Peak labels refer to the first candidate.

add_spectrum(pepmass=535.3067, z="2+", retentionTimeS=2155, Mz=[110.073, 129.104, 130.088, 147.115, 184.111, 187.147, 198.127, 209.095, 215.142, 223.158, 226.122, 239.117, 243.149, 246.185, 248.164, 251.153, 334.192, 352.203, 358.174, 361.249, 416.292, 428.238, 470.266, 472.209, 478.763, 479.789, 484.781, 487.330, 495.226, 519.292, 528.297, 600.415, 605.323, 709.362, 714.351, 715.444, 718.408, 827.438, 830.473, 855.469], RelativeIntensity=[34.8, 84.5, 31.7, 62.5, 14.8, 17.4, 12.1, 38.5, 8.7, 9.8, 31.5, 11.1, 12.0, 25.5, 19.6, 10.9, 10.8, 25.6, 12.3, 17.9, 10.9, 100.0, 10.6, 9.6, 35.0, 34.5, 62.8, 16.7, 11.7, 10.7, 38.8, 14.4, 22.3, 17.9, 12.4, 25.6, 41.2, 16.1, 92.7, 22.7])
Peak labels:
m/z 428.238: y7^2+
m/z 129.104: y1-H2O
m/z 147.115: y1
m/z 718.408: y6
m/z 478.763: y8^2+
m/z 110.073: H immonium
m/z 130.088: y1-NH3
m/z 352.203: b3
m/z 855.469: y7
m/z 605.323: y5
m/z 248.164: y2
m/z 709.362: b6
m/z 361.249: y3
m/z 187.147: a2
m/z 495.226: int(HIED)
m/z 239.117: int(TH)
m/z 251.153: int(HI)
m/z 334.192: b3-H2O
m/z 223.158: int(HI-CO)
m/z 215.142: b2
Possible identities:
1) LTHIEDLTK [0.99]
Mods: none
Chemical formula: C47H80N12O16
Calculated monoisotopic mass: 1068.5815 Da
Precursor mass error: +16.2 ppm
Matched intensity: 54%
From protein: ABC transporter ATP-binding protein (RAK27_10390, A0AAW9K749)
Organism: Carnobacterium maltaromaticum

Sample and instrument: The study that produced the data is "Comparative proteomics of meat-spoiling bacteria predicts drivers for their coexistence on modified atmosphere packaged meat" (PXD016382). Recorded for this sample: material: bacterial cells; medium: meat simulation medium; time: exponential growth phase. The proteins had been digested by trypsin. Fragment spectra were generated by HCD and measured on Q Exactive HF-X.